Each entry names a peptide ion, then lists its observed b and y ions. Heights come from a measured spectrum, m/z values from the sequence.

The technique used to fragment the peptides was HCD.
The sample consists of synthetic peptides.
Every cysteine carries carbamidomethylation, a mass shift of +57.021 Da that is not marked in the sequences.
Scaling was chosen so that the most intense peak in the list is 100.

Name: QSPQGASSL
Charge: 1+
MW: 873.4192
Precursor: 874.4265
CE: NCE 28
# M/Z | Height | Ion
216.098 | 2 | b2
313.151 | 4 | b3
434.225 | 4 | y5
441.209 | 14 | b4
498.231 | 3 | b5
562.283 | 2 | y6
569.268 | 11 | b6
656.300 | 5 | b7
659.336 | 100 | y7
743.332 | 4 | b8
746.368 | 4 | y8

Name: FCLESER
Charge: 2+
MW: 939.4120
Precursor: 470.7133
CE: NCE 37
# M/Z | Height | Ion
175.119 | 37 | y1
304.162 | 5 | y2
308.106 | 18 | b2
391.194 | 38 | y3
520.236 | 52 | y4
633.320 | 100 | y5
793.351 | 49 | y6

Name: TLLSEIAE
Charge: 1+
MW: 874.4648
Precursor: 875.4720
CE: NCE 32
# M/Z | Height | Ion
148.060 | 9 | y1
215.139 | 100 | b2
219.098 | 15 | y2
328.223 | 50 | b3
332.182 | 11 | y3
415.255 | 21 | b4
544.298 | 42 | b5
657.382 | 8 | b6

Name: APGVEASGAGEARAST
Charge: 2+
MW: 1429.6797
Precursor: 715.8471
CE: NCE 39
# M/Z | Height | Ion
120.066 | 4 | y1
169.097 | 54 | b2
226.119 | 94 | b3
325.187 | 18 | b4
434.236 | 5 | y4
454.230 | 20 | b5
505.273 | 52 | y5
634.315 | 5 | y6
680.329 | 8 | y15++
691.337 | 30 | y7
762.374 | 16 | y8
819.396 | 55 | y9
906.428 | 90 | y10
977.465 | 100 | y11
1106.507 | 100 | y12
1205.576 | 14 | y13
1262.597 | 59 | y14

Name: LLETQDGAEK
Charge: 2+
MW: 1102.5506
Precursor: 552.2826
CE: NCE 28
# M/Z | Height | Ion
147.113 | 4 | y1
227.175 | 43 | b2
276.155 | 2 | y2
347.193 | 1 | y3
356.218 | 6 | b3
404.214 | 8 | y4
439.199 | 1 | y8++
457.266 | 2 | b4
495.741 | 6 | y9++
519.241 | 9 | y5
647.299 | 8 | y6
748.347 | 38 | y7
828.410 | 1 | b8
877.390 | 100 | y8
990.474 | 16 | y9

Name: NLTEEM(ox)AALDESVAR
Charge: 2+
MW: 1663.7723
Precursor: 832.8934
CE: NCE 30
# M/Z | Height | Ion
175.119 | 15 | y1
228.134 | 72 | b2
246.156 | 20 | y2
329.182 | 20 | b3
345.224 | 4 | y3
432.257 | 25 | y4
539.763 | 5 | y10++
561.299 | 44 | y5
587.267 | 6 | b5
604.285 | 4 | y11++
676.326 | 81 | y6
719.330 | 7 | y13++
734.303 | 6 | b6
775.872 | 4 | y14++
789.410 | 90 | y7
805.340 | 5 | b7
860.447 | 91 | y8
876.377 | 4 | b8
931.484 | 100 | y9
989.461 | 4 | b9
1078.520 | 45 | y10
1207.562 | 49 | y11
1336.605 | 40 | y12
1437.653 | 41 | y13

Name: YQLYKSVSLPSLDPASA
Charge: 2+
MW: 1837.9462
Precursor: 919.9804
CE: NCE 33
# M/Z | Height | Ion
177.087 | 12 | y2
248.124 | 7 | y3
292.129 | 52 | b2
345.177 | 100 | y4
405.213 | 36 | b3
460.204 | 15 | y5
568.277 | 9 | b4
696.372 | 4 | b5
757.373 | 34 | y8
783.404 | 8 | b6
870.457 | 3 | y9
882.472 | 7 | b7
969.504 | 6 | b8
1082.588 | 19 | b9
1266.673 | 3 | b11
1379.757 | 2 | b12
1494.784 | 10 | b13

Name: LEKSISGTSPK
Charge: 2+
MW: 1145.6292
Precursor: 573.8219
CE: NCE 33
# M/Z | Height | Ion
147.113 | 4 | y1
243.134 | 26 | b2
244.166 | 32 | y2
331.198 | 10 | y3
371.229 | 7 | b3
432.245 | 2 | y4
452.759 | 100 | y9++
458.261 | 12 | b4
489.267 | 13 | y5
517.280 | 21 | y10++
571.345 | 4 | b5
576.299 | 41 | y6
658.377 | 2 | b6
689.383 | 29 | y7
776.415 | 99 | y8
816.446 | 1 | b8
903.478 | 4 | b9
904.510 | 48 | y9
1033.552 | 8 | y10

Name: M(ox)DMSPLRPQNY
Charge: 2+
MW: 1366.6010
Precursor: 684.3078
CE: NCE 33
# M/Z | Height | Ion
182.081 | 6 | y1
263.070 | 51 | b2
296.124 | 4 | y2
394.110 | 31 | b3
424.183 | 1 | y3
444.240 | 3 | y7++
481.142 | 7 | b4
521.235 | 15 | y4
677.337 | 13 | y5
790.421 | 5 | y6
847.380 | 13 | b7
887.473 | 100 | y7
974.505 | 69 | y8
1072.491 | 3 | b9
1105.546 | 25 | y9
1186.534 | 2 | b10
1220.573 | 10 | y10

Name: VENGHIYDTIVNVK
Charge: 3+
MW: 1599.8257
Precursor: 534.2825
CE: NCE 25
# M/Z | Height | Ion
147.113 | 3 | y1
229.118 | 25 | b2
246.181 | 2 | y2
286.692 | 2 | y5++
325.666 | 3 | b6++
337.216 | 2 | y6++
360.224 | 4 | y3
407.198 | 2 | b7++
459.293 | 20 | y4
464.712 | 6 | b8++
515.235 | 4 | b9++
537.242 | 6 | b5
571.777 | 2 | b10++
572.377 | 8 | y5
601.332 | 10 | y10++
629.843 | 8 | y11++
650.326 | 4 | b6
673.424 | 9 | y6
686.865 | 100 | y12++
751.386 | 74 | y13++
788.451 | 12 | y7
928.416 | 3 | b8
951.515 | 15 | y8
1029.464 | 7 | b9
1064.599 | 6 | y9
1142.548 | 2 | b10

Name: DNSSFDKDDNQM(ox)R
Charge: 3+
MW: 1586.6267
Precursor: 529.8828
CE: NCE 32
# M/Z | Height | Ion
175.119 | 23 | y1
230.077 | 89 | b2
317.109 | 5 | b3
322.154 | 18 | y2
450.213 | 22 | y3
461.706 | 40 | y7++
519.219 | 77 | y8++
564.256 | 37 | y4
592.754 | 100 | y9++
636.270 | 63 | y10++
679.283 | 30 | y5
679.786 | 84 | y11++
794.310 | 61 | y6
922.405 | 15 | y7
1037.432 | 14 | y8

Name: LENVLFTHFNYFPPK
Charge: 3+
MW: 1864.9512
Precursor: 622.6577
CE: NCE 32
# M/Z | Height | Ion
147.113 | 9 | y1
171.113 | 2 | y3++
243.134 | 39 | b2
244.166 | 29 | y2
341.218 | 100 | y3
357.177 | 19 | b3
456.245 | 5 | b4
488.287 | 6 | y4
525.264 | 11 | y8++
575.788 | 11 | y9++
649.322 | 14 | y10++
651.350 | 2 | y5
705.864 | 25 | y11++
755.398 | 7 | y12++
765.393 | 5 | y6
812.420 | 17 | y13++
860.430 | 1 | b14++
876.941 | 9 | y14++
912.461 | 12 | y7
1049.520 | 9 | y8
1150.568 | 12 | y9
1297.636 | 11 | y10
1410.720 | 5 | y11

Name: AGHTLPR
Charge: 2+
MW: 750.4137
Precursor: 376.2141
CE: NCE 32
# M/Z | Height | Ion
175.119 | 25 | y1
266.125 | 15 | b3
272.172 | 21 | y2
312.185 | 37 | y5++
340.696 | 6 | y6++
385.256 | 25 | y3
486.303 | 100 | y4